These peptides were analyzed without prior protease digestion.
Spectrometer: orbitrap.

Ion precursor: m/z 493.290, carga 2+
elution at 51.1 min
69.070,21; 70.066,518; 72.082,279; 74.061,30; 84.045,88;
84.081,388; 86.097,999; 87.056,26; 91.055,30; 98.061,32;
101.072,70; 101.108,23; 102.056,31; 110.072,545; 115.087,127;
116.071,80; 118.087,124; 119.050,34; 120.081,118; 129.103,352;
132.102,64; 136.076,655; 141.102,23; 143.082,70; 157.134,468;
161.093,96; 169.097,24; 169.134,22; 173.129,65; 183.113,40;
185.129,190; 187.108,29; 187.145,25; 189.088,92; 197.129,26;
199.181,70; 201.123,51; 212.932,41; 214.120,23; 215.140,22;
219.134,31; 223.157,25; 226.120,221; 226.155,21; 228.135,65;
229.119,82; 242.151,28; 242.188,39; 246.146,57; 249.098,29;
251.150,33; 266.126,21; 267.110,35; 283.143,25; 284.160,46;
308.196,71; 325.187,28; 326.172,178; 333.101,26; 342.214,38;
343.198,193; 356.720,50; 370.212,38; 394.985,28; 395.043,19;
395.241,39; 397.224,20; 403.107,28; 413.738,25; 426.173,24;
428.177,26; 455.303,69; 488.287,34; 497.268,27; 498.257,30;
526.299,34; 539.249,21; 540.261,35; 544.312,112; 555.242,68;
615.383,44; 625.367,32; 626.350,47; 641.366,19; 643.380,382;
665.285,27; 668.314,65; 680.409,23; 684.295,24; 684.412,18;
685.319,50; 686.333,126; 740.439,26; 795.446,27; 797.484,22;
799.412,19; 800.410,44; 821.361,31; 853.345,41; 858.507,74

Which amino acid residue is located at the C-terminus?
That is valine (V).

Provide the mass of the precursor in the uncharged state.
With 1.00728 as the proton mass, (m/z − 1.00728) × 2 = 984.565 Da.

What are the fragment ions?
y1 at 118.09, y2 at 246.15, y3 at 343.20, y6 at 684.41, y7 at 797.48, b2 at 189.09, b5 at 544.31, b6 at 643.38, b7 at 740.44, y2-H2O at 228.14, y2-NH3 at 229.12, y3-H2O at 325.19, y3-NH3 at 326.17, b3-H2O at 284.16, b5-H2O at 526.30, b6-H2O at 625.37, b6-NH3 at 626.35, a2 at 161.09, a6 at 615.38, int KNV at 342.21, int LKNV at 455.30, Imm-P at 70.07, Imm-V at 72.08, Imm-T at 74.06, Imm-Q-NH3 at 84.05, Imm-K-NH3 at 84.08, Imm-L/I at 86.10, Imm-N at 87.06, Imm-Q at 101.07, Imm-K at 101.11

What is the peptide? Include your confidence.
{"STLKNVPQV": "high"}

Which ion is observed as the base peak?
The ion Imm-L/I gives the peak at m/z 86.097; it corresponds to the immonium ion of leucine or isoleucine.

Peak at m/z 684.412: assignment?
m/z 684.412 is labelled y6, which refers to the last 6 residues (KNVPQV), charge 1+.

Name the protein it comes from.
Nuclear pore complex protein Nup214 (NUP214, P35658), residues 1114 to 1122.

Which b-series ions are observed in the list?
b2, b5, b6 and b7.